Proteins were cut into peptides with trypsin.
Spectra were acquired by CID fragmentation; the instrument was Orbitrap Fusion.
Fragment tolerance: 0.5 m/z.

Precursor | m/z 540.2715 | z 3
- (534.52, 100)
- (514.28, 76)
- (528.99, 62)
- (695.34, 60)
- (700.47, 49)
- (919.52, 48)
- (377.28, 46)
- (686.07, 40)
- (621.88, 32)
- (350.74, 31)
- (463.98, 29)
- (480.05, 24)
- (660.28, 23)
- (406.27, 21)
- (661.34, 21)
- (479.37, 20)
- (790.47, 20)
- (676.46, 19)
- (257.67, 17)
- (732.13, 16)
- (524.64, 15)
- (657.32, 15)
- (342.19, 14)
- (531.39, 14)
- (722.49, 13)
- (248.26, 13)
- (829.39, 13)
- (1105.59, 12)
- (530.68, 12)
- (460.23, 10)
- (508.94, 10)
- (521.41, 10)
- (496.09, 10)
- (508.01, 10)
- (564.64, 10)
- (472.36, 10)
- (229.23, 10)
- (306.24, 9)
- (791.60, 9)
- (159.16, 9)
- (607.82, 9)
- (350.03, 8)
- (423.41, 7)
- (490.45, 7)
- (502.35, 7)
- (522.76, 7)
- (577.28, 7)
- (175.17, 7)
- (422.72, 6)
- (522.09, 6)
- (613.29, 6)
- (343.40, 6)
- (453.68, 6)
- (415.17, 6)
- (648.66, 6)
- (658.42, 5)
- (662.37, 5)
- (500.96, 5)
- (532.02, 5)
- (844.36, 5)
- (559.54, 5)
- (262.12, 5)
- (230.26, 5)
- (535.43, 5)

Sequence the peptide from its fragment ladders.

Precursor (3+) at m/z 540.2715: neutral mass 1617.793 Da.

Reading the y ions from the C-terminus, with water plus a proton (19.018) as the start:
y1 175.17: +156.15 = R
y2 306.24: +131.07 = M
y3 377.28: +71.04 = A
y4 514.28: +137.00 = H
y5 700.47: +186.19 = W
y6 829.39: +128.92 = E
Remaining mass between the last y ion and MH+: 789.41 = residues left unassigned

b-ion series, N-terminus onward, starting at 1.007 (a proton):
b(n) 676.46: +675.45 = residues left unassigned
b(n) 790.47: +114.01 = N
b(n) 919.52: +129.05 = E
b(n) 1105.59: +186.07 = W

Combined: <gap 675.45>NEWHAMR. These steps give only the mass of each gap.

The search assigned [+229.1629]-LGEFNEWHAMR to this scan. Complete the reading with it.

- [+229.1629]-LGEF: calculated 675.379, observed 675.45
The peptide's calculated mass is 1617.792 Da.

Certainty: almost certain, 99%
Identified fragments: 159.16 immonium W | 175.17 y1 | 257.67 y4++ | 306.24 y2 | 350.74 y5++ | 377.28 y3 | 406.27 y6-H2O++ | 415.17 y6++ | 460.23 b6++ | 472.36 y7++ | 514.28 y4 | 534.52 prec-H2O+++ | 621.88 b8++ | 657.32 b9++ | 676.46 b4 | 700.47 y5 | 790.47 b5 | 791.60 b5 iso1 | 829.39 y6 | 919.52 b6 | 1105.59 b7